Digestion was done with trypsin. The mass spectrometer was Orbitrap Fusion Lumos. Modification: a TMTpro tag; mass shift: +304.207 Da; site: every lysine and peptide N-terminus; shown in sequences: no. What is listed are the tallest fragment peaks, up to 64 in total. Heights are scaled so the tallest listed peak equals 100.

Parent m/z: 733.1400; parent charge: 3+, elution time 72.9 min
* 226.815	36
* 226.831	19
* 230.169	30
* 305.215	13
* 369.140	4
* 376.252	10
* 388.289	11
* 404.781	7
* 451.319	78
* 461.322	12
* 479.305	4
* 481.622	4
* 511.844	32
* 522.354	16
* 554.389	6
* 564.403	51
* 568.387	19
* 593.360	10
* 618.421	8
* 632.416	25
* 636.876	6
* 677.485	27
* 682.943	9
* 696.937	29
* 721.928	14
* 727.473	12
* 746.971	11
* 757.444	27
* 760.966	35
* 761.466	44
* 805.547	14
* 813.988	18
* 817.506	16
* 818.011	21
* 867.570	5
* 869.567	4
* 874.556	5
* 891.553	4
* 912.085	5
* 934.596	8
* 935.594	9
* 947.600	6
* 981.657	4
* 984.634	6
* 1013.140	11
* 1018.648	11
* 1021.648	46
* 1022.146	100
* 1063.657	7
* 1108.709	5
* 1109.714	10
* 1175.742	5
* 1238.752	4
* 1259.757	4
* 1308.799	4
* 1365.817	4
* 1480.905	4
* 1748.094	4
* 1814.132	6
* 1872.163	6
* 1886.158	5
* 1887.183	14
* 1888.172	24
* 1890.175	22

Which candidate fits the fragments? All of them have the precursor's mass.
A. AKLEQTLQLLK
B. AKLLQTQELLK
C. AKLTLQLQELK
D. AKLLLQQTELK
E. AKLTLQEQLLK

Choose E, AKLTLQEQLLK.

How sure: confident, 99%
Annotated peaks: 305.215 cleaved tag | 376.252 b(1) | 404.781 b(2)++ | 451.319 y(1) | 461.322 b(3)++ | 511.844 b(4)++ | 564.403 y(2) | 568.387 b(5)++ | 632.416 b(6)++ | 677.485 y(3) | 696.937 b(7)++ | 760.966 b(8)++ | 761.466 b(8)++ isotope | 805.547 y(4) | 817.506 b(9)++ | 818.011 b(9)++ isotope | 1259.757 y(8)-NH3